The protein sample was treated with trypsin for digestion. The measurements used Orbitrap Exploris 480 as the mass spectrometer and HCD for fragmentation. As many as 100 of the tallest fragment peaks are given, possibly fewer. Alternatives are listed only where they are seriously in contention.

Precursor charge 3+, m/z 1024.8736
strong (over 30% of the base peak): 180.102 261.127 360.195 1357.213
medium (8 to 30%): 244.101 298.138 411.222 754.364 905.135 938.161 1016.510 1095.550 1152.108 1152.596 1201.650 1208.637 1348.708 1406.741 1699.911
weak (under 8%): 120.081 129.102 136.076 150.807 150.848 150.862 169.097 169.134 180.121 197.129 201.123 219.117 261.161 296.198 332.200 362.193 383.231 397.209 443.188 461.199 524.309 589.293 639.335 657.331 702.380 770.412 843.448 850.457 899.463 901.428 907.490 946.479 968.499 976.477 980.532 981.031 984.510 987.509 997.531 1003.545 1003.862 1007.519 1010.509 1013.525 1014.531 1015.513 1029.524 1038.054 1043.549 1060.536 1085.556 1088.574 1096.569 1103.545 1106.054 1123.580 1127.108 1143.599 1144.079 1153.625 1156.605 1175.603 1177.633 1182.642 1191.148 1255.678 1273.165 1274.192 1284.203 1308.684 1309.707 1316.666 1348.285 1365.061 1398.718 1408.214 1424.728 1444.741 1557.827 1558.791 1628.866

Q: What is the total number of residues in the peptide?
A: The peptide has 27 residues.

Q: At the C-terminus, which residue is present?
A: Glutamate [E].

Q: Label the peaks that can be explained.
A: 461.20 = y4, 589.29 = y5 +K, 702.38 = y6 +L, 1088.57 = y9 +RET, 1201.65 = y10 +I, 1316.67 = y11 +D, 1557.83 = y13 +LQ, 1699.91 = y15 +AA, 850.46 = y15(2+), 980.53 = y17(2+) +FI, 1038.05 = y18(2+) +D, 1095.55 = y19(2+) +D, 1152.11 = y20(2+) +L, 1208.64 = y21(2+) +I, 1273.17 = y22(2+) +E, 1308.68 = y23(2+) +A, 1357.21 = y24(2+) +P, 1406.74 = y25(2+) +V, 938.16 = y25(3+), 261.13 = b2 +IM[Oxidation], 360.20 = b3 +V, 657.33 = b6 +PAE, 770.41 = b7 +I, 1444.74 = b13, 1628.87 = b15 +AL, 443.19 = y4-H2O, 1029.52 = y18-NH3(2+), 1143.60 = y20-NH3(2+), 1348.71 = y24-NH3(2+), 197.13 = b2-CH4SO, 296.20 = b3-CH4SO, 1309.71 = b12-CH4SO, 332.20 = a3, 1003.55 = precursor-CH4SO(3+), 169.10 = internal PA, 261.16 = internal FI, 298.14 = internal PAE, 397.21 = internal VPAE, 411.22 = internal PAEI, 524.31 = internal PAEIL, 639.34 = internal PAEILD, 120.08 = imm F, 981.03 = y17(2+)+i

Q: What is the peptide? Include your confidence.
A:
1) IM[Oxidation]VPAEILDDFIAALQDIRETLKQQGE (near certain, 99%)